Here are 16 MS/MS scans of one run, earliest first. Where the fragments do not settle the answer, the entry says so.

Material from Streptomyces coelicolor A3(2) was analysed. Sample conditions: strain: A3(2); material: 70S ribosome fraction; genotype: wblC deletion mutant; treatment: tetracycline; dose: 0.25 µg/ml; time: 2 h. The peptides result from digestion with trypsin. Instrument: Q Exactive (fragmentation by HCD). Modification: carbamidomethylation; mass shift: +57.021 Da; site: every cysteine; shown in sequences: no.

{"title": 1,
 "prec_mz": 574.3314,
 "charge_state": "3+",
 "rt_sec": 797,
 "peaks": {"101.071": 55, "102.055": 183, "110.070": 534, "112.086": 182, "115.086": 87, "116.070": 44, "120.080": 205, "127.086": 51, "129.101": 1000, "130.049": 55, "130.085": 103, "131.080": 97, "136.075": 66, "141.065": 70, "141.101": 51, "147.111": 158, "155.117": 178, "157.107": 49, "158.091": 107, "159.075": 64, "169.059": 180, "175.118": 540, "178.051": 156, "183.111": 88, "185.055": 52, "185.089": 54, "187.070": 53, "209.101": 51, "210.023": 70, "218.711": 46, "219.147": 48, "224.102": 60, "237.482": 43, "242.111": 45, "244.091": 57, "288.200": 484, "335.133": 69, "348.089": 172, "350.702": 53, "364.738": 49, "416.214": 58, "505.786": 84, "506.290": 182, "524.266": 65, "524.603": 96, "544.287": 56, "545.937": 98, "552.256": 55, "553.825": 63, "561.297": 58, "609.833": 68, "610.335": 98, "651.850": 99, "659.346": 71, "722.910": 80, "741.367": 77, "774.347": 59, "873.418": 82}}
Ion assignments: none made
Assignment: none found

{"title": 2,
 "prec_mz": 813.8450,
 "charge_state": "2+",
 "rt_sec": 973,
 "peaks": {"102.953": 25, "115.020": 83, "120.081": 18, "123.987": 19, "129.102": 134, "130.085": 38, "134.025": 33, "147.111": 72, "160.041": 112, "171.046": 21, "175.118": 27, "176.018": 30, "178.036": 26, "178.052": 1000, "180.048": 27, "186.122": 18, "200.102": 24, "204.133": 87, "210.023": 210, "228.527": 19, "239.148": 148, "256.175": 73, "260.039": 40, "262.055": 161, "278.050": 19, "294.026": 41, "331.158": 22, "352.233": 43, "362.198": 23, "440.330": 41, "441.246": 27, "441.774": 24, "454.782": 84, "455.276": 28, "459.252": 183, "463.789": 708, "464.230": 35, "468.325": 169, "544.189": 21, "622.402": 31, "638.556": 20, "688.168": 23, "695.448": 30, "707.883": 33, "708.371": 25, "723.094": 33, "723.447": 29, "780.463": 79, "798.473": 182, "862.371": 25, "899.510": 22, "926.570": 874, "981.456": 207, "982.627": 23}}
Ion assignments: none made
Assignment: not identified

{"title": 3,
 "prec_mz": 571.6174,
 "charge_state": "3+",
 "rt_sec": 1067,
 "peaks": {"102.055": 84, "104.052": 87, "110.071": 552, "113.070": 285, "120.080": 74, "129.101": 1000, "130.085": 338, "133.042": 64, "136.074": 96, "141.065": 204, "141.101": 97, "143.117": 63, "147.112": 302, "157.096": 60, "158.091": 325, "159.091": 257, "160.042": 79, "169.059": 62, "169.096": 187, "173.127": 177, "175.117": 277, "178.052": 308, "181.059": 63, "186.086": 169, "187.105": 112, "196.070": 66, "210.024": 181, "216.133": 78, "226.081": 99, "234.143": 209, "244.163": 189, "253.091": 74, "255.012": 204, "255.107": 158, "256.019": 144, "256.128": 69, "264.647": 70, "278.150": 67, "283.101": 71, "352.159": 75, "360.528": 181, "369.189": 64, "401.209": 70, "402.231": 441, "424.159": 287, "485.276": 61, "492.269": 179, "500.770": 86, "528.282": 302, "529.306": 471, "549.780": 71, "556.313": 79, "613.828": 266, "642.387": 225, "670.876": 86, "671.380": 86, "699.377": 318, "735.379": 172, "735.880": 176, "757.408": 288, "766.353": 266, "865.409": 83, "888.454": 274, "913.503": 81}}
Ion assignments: 147.112 -> y1 | 556.313 -> y10^2+ | 613.828 -> y11^2+ | 735.379 -> y13^2+ | 129.101 -> y1-18 | 130.085 -> y1-17 | 226.081 -> b2-18 | 283.101 -> b3-18 | 102.055 -> a1 | 159.091 -> imm W | 735.880 -> y13^2+ isotope
Assignment: ENGWDVNDRGRVPAK
Match confidence: fairly high
Other candidates: -

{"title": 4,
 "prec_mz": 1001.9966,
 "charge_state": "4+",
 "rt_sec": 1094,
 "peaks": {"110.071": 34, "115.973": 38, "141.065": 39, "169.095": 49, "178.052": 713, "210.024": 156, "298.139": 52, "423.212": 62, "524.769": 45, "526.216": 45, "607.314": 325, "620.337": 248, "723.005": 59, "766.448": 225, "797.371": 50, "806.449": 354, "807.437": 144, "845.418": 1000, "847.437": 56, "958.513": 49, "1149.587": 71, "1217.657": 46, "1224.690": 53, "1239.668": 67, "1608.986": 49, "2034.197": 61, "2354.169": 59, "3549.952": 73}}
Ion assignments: 1239.668 -> y10 | 620.337 -> y10^2+ | 845.418 -> b7 | 423.212 -> b7^2+ | 110.071 -> imm H
Assignment: (pyro)-QRTVYVDPYTGEVRGALTTWFGSTPLATWLDDLHR
Match confidence: low
Other candidates: -

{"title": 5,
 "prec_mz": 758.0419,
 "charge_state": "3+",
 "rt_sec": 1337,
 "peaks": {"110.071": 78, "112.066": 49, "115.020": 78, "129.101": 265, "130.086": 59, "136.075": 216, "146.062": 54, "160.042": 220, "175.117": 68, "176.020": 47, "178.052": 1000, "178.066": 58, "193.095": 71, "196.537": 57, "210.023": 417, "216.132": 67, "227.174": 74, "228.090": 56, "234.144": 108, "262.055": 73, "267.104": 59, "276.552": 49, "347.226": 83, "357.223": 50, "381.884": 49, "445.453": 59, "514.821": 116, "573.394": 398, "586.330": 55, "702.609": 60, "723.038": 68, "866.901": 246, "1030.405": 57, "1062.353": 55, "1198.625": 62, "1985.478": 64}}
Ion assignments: none made
Assignment: not identified

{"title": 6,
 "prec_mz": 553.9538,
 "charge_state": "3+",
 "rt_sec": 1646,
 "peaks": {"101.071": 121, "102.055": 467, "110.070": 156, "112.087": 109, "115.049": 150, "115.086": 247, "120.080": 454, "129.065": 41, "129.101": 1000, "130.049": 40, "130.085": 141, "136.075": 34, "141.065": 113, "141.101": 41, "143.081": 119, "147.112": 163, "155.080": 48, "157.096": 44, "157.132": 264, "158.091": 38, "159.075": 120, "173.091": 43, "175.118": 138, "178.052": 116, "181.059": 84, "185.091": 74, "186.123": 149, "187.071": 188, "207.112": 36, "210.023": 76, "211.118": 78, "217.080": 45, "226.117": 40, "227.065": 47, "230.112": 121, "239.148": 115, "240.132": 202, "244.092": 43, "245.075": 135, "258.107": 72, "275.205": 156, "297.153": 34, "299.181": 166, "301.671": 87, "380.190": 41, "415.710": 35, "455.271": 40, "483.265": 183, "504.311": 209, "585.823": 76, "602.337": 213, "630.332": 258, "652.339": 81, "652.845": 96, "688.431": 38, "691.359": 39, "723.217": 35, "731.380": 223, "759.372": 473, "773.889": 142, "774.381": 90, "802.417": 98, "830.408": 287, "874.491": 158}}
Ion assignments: 175.118 -> y1 | 585.823 -> y12^2+ | 173.091 -> b2 | 158.091 -> y1-17 | 155.080 -> b2-18 | 102.055 -> imm E | 112.087 -> imm R-17
Assignment: TAETSVPSTALLAGADR
Match confidence: low
Other candidates: -

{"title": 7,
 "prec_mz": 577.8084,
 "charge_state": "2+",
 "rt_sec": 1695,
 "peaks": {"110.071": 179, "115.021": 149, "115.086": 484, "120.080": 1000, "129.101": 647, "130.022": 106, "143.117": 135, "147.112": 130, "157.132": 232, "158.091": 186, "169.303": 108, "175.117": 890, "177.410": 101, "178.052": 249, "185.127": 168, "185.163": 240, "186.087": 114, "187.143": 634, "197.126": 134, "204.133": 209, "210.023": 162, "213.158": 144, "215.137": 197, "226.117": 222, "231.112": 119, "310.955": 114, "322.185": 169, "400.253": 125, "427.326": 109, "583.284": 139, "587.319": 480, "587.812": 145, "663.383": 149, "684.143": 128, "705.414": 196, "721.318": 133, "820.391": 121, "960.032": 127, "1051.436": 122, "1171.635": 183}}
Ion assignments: none made
Assignment: unassigned

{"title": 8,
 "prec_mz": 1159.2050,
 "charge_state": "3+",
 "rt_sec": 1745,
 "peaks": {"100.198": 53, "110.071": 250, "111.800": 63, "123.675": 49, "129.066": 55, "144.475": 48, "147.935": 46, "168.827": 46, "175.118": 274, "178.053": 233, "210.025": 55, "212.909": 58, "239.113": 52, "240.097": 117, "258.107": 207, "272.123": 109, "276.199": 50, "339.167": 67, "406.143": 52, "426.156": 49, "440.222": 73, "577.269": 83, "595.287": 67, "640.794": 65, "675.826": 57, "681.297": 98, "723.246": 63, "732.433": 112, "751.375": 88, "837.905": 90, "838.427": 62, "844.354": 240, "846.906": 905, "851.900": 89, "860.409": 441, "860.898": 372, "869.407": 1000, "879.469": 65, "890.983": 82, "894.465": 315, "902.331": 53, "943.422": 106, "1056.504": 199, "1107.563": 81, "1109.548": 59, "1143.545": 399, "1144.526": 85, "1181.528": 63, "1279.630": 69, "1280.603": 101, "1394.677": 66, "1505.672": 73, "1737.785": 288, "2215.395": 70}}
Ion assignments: none made
Assignment: no peptide assigned

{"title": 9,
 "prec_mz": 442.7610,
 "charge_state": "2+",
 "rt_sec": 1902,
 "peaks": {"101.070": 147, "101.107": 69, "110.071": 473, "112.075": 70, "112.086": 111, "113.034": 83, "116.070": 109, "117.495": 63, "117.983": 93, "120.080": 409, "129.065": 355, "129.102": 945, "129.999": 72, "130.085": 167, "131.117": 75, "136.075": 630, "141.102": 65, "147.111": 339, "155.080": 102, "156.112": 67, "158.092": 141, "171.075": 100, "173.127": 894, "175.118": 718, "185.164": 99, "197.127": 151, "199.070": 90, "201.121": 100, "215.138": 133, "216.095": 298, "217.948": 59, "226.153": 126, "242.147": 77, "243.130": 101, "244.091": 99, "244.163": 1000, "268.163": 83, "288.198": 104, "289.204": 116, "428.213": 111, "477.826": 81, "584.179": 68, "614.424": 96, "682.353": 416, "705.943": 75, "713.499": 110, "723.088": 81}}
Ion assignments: none made
Assignment: no peptide assigned

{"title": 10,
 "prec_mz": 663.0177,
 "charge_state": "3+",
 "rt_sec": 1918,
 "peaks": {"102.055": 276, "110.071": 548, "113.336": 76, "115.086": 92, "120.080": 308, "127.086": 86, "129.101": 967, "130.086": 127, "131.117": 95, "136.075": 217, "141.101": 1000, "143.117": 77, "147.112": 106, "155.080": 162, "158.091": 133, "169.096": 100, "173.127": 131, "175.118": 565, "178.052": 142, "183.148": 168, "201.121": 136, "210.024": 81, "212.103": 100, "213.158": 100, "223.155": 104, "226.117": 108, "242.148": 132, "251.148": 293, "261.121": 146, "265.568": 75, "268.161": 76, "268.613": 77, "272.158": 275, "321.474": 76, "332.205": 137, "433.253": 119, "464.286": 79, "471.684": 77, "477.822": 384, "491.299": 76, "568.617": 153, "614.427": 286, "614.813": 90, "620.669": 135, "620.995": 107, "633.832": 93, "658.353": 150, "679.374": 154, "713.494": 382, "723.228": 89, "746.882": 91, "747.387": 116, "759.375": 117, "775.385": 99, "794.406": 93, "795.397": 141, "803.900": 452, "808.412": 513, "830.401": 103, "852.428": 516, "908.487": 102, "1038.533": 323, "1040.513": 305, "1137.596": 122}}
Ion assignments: 175.118 -> y1 | 658.353 -> y7 | 633.832 -> y12^2+ | 746.882 -> y14^2+ | 775.385 -> y15^2+ | 803.900 -> y16^2+ | 852.428 -> y17^2+ | 568.617 -> y17^3+ | 158.091 -> y1-17 | 795.397 -> y16-17^2+ | 143.117 -> a2 | 212.103 -> PGG internal | 242.148 -> VAA internal | 268.161 -> GIP internal | 102.055 -> imm E | 110.071 -> imm H | 747.387 -> y14^2+ isotope
Assignment: LGIPGGPEVTHRDVAANGAR
Match confidence: fairly high
Other candidates: -

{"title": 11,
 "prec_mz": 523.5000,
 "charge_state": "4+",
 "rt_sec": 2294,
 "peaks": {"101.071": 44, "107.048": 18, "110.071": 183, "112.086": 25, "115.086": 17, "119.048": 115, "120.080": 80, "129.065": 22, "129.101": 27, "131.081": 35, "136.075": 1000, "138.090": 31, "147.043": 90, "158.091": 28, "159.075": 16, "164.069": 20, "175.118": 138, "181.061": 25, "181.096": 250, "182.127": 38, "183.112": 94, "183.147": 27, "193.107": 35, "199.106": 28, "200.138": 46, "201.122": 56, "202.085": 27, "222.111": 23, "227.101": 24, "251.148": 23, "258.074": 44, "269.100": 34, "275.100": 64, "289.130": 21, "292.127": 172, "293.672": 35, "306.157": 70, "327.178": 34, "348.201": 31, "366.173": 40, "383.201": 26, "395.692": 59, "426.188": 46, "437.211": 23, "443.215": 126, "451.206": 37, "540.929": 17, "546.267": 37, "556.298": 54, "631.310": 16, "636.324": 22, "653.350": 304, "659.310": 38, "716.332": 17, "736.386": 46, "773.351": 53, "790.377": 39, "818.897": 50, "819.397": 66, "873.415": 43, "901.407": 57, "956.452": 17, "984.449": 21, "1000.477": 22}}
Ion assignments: 175.118 -> y1 | 306.157 -> y2 | 443.215 -> y3 | 222.111 -> y3^2+ | 556.298 -> y4 | 653.350 -> y5 | 327.178 -> y5^2+ | 292.127 -> b2 | 158.091 -> y1-17 | 289.130 -> y2-17 | 426.188 -> y3-17 | 636.324 -> y5-17 | 736.386 -> y6-64 | 275.100 -> b2-17 | 199.106 -> PE-28 internal | 227.101 -> PE internal | 251.148 -> LH internal | 348.201 -> PLH internal | 383.201 -> PER internal | 659.310 -> PERFE internal | 716.332 -> PERFEG internal | 101.071 -> imm Q | 110.071 -> imm H | 112.086 -> imm R-17 | 120.080 -> imm F | 136.075 -> imm Y
Assignment: YQVPERFEGGQM(ox)PLHMR
Match confidence: fairly high
Other candidates: -

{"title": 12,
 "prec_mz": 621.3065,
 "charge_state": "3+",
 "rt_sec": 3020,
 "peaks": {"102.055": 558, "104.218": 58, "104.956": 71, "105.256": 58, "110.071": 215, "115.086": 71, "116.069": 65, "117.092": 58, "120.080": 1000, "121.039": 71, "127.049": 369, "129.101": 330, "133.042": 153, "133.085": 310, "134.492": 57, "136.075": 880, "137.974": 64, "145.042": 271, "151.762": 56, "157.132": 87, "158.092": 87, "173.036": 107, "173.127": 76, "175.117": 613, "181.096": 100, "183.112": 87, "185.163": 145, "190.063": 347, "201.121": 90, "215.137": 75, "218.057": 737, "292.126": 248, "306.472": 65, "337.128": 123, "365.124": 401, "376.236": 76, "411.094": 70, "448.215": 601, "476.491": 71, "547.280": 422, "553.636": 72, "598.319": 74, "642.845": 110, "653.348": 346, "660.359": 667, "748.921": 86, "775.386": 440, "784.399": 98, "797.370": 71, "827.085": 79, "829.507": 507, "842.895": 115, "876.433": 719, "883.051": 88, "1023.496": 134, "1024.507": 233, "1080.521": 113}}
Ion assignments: none made
Assignment: unassigned

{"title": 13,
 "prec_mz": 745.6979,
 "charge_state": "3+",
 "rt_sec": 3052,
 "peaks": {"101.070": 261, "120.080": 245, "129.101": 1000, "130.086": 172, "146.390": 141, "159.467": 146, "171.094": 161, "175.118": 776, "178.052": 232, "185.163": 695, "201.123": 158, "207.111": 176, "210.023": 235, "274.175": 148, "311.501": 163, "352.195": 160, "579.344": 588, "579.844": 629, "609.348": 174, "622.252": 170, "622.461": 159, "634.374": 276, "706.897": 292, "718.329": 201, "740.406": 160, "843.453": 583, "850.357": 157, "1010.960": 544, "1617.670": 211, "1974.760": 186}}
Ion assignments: none made
Assignment: no peptide assigned

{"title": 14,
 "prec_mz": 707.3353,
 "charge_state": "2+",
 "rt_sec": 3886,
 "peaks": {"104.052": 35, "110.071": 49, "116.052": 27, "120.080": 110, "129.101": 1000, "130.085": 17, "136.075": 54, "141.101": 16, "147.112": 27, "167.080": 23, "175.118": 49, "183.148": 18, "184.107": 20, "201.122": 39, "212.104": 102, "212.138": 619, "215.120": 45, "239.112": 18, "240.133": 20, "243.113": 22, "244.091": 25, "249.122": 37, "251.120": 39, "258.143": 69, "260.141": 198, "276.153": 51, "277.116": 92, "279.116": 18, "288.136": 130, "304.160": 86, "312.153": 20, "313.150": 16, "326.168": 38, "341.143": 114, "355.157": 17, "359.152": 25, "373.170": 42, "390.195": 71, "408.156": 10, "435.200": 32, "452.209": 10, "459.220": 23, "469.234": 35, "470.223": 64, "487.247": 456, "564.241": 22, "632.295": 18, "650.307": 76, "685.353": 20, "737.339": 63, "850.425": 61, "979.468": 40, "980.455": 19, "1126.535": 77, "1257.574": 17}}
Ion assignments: none made
Assignment: unidentified

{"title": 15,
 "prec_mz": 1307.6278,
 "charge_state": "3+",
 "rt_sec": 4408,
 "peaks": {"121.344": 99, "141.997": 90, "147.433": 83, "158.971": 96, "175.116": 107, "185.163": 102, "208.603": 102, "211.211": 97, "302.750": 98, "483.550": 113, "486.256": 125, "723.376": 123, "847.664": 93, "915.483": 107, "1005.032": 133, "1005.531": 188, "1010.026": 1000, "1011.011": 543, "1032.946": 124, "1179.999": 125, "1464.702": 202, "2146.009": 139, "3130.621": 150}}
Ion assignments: none made
Assignment: no peptide assigned

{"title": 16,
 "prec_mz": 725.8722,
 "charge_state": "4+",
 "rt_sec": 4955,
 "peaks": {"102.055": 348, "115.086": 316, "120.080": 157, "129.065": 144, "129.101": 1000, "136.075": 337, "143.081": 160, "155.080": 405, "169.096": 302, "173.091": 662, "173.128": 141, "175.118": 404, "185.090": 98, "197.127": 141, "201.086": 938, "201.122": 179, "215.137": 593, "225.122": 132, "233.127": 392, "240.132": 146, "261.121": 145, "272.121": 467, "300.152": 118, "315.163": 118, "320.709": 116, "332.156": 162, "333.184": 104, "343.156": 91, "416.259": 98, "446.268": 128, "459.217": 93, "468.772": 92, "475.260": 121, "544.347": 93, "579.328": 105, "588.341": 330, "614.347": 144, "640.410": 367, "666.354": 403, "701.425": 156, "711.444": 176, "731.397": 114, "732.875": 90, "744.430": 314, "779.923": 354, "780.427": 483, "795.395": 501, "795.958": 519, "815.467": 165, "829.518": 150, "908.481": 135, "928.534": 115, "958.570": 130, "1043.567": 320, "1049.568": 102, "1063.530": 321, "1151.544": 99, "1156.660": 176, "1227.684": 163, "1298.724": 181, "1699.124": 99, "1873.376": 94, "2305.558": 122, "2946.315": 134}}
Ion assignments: none made
Assignment: unidentified